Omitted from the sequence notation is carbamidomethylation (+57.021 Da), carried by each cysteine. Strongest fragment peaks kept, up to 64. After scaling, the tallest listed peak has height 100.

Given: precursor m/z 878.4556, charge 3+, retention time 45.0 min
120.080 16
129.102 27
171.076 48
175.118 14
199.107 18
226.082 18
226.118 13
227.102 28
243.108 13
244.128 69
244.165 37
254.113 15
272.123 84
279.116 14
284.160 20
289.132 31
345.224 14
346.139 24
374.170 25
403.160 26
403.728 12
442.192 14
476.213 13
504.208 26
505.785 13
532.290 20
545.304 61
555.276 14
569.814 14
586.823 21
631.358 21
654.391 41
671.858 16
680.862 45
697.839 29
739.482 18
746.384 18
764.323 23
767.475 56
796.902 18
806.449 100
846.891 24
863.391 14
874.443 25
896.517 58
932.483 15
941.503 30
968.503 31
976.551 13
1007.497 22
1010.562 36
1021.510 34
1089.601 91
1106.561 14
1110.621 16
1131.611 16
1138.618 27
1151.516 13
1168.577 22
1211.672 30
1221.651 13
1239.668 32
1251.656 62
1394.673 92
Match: VLRDGLLENQTPEFFQDVCKPK - confident, 99%
Mods: only the fixed ones
Chemical formula: C117H185N31O36S
Precursor error: +5.0 ppm
Share of listed intensity explained: 40%
Bonds covered: 13 of 21
Source protein: Fatty acid synthase (FASN, P49327)
Protein's organism: Homo sapiens
Precursor neutral mass: 2632.345 Da
Peak assignments:
120.080 16 imm F
129.102 27 y1-H2O
171.076 48 ?
175.118 14 ?
199.107 18 ?
226.082 18 ?
226.118 13 ?
227.102 28 ?
243.108 13 ?
244.128 69 ?
244.165 37 y2
254.113 15 ?
272.123 84 ?
279.116 14 ?
284.160 20 ?
289.132 31 ?
345.224 14 ?
346.139 24 ?
374.170 25 int(PEF)
403.160 26 ?
403.728 12 ?
442.192 14 ?
476.213 13 ?
504.208 26 ?
505.785 13 b9++
532.290 20 y4
545.304 61 ?
555.276 14 ?
569.814 14 b10++
586.823 21 ?
631.358 21 y5
654.391 41 b6
671.858 16 ?
680.862 45 ?
697.839 29 y11++
739.482 18 a7
746.384 18 y6
764.323 23 int(PEFFQD)
767.475 56 b7
796.902 18 ?
806.449 100 ?
846.891 24 ?
863.391 14 ?
874.443 25 y7
896.517 58 b8
932.483 15 ?
941.503 30 ?
968.503 31 ?
976.551 13 ?
1007.497 22 ?
1010.562 36 b9
1021.510 34 y8
1089.601 91 ?
1106.561 14 ?
1110.621 16 a10
1131.611 16 ?
1138.618 27 b10
1151.516 13 ?
1168.577 22 y9
1211.672 30 a11
1221.651 13 b11-H2O
1239.668 32 b11
1251.656 62 ?
1394.673 92 y11

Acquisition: The sample originates from Homo sapiens. The sample: clinical group: histologically normal; time: fetal; material: testis; extract: basic reversed-phase peptide fractionation; method: basic reversed-phase fractionation, LTQ Orbitrap Elite; fraction: 27. Fragmentation mode: HCD.